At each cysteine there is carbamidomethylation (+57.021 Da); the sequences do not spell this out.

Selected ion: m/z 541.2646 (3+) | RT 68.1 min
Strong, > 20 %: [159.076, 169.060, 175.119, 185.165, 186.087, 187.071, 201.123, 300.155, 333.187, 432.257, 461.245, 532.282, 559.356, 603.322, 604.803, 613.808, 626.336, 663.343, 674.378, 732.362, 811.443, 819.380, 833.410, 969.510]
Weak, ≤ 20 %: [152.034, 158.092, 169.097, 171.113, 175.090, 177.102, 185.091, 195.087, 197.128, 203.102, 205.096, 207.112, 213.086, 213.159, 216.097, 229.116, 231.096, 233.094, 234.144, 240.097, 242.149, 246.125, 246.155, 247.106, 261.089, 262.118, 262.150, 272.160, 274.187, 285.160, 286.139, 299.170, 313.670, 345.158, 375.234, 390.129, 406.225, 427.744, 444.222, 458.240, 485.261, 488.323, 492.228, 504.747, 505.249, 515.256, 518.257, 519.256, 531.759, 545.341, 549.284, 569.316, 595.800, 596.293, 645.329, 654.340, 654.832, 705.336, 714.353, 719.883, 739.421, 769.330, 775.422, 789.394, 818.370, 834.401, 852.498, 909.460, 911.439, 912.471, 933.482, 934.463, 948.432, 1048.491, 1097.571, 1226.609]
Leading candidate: GQIGAFNTTEAAQSAR (confidence 90%)
Formula: C67H108N22O25 | Mass error: -8.4 ppm | Explained intensity: 32% | Source protein: LysM domain/M23/M37 peptidase (SPO2686, Q5LQ10) | Location: 34-49
Marked peaks: 186.09 -> b_2 | 603.32 -> y_6 | 175.12 -> y_1 | 732.36 -> y_7 | 532.28 -> y_5 | 333.19 -> y_3 | 169.06 -> b_2-NH3 | 461.25 -> y_4 | 833.41 -> y_8 | 158.09 -> a_2 | 934.46 -> y_9 | 789.39 -> b_8 | 1048.49 -> y_10 | 299.17 -> b_3 | 444.22 -> y_4-NH3 | 242.15 -> int. IGA | 714.35 -> y_7-H2O | 246.16 -> y_2 | 515.26 -> y_5-NH3

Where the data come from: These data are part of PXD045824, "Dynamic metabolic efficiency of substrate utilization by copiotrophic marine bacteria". The study's record names Alteromonas macleodii and Ruegeria pomeroyi DSS-3. Conditions of this sample: strain: DSS-3; material: cells; medium: acetate. Digestion was done with trypsin. Instrument of acquisition: Orbitrap Fusion.